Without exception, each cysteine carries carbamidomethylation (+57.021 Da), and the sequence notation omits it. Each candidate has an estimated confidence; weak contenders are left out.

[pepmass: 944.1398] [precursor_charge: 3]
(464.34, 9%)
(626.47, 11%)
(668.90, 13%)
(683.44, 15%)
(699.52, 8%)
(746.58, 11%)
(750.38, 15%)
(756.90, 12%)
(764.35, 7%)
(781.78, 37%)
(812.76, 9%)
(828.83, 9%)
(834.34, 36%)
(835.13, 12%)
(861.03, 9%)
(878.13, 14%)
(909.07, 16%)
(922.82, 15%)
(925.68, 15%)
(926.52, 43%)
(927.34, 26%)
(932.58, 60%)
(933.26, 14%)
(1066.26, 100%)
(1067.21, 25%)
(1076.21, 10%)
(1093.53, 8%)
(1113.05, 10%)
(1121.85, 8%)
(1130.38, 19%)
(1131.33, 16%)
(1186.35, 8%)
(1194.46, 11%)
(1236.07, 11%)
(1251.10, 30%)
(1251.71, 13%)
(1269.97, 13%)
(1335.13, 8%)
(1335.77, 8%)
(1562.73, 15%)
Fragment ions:
| m/z | ion |
|---|---|
| 464.34 | y4 |
| 683.44 | b6-NH3 |
| 750.38 | y7 |
| 781.78 | y14²⁺ |
| 834.34 | y22³⁺ |
| 926.52 | b8 |
| 927.34 | b8 M+1 |
| 1066.26 | y19²⁺ |
| 1093.53 | y10 |
| 1130.38 | y20²⁺ |
| 1194.46 | y21²⁺ |
| 1251.10 | y22²⁺ |
| 1251.71 | b11-H2O |
| 1335.77 | y12 |
Candidate peptides:
1. QSDIKKPENTQPENKETISQATSEK | 0.90
Monoisotopic mass: 2829.3992 Da | Error: -0.6 ppm | Cleavages seen: 10 of 24 | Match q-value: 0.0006 | Order taken from the database: Q1-D3, P7-E8, N9-Q11, P12-E13, N14-K15, E16-I18, S19-A21, T22-K25

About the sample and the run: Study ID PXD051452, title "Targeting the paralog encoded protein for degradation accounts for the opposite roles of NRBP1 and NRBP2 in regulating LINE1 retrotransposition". organism=Homo sapiens. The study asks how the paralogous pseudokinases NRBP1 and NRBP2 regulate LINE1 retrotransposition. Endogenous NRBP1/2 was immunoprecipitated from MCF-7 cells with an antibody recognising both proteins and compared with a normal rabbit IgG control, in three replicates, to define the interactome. Experimental condition: strain: MCF-7; material: cells; extract: immunoprecipitate, in-gel trypsin digest. Proteins were digested with trypsin. Fragment masses are of low resolution, good to about 0.5 m/z.